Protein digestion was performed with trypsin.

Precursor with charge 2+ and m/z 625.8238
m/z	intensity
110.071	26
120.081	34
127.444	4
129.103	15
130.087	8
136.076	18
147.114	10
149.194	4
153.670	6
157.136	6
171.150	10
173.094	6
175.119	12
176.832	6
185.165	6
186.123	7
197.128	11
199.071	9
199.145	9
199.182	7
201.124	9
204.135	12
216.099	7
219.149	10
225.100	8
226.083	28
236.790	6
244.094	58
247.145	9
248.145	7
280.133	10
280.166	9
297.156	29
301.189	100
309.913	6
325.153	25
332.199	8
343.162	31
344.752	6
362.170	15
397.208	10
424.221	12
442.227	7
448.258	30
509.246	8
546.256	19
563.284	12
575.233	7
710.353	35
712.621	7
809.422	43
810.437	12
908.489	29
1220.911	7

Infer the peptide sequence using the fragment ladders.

A neutral mass of 1249.633 Da follows from the precursor at m/z 625.8238 with charge 2+.

Series: y; read from: C-terminus; start: water plus a proton (19.018):
y1 147.114: +128.096 = K
y2 204.135: +57.021 = G
y3 301.189: +97.054 = P
y4 448.258: +147.069 = F
y5 563.284: +115.026 = D
y6 710.353: +147.069 = F
y7 809.422: +99.069 = V
y8 908.489: +99.067 = V
From the end of the y ladder to the whole peptide (MH+): 342.15 = a stretch that the mass alone does not identify

Reading from the N-terminal end, the b series starts at a proton (1.007):
b2 244.094: +243.087 = tentatively D + Q, or E + N, or G + W, order unknown
b3 343.162: +99.068 = V
b4 442.227: +99.065 = V

The steps fix (243.087 Da)VVVFDFPGK, where a mass stands for residues that they leave open.

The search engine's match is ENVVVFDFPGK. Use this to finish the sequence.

243.087 Da is EN, whose residues add up to 243.086.
Whole peptide: calculated 1249.634 Da, measured 1249.633.

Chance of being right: 99%
Labelled peaks: {"y1": 147.11, "y2": 204.14, "y3": 301.19, "y4": 448.26, "y5": 563.28, "y6": 710.35, "y7": 809.42, "y8": 908.49, "b2": 244.09, "b3": 343.16, "b4": 442.23, "y1-H2O": 129.10, "y1-NH3": 130.09, "y2-H2O": 186.12, "y5-NH3": 546.26, "b2-H2O": 226.08, "b3-H2O": 325.15, "b4-H2O": 424.22, "a2": 216.10, "internal VV-CO": 171.15, "internal VV": 199.15, "internal VF-CO": 219.15, "internal VF": 247.15, "internal VFD": 362.17, "Imm-F": 120.08}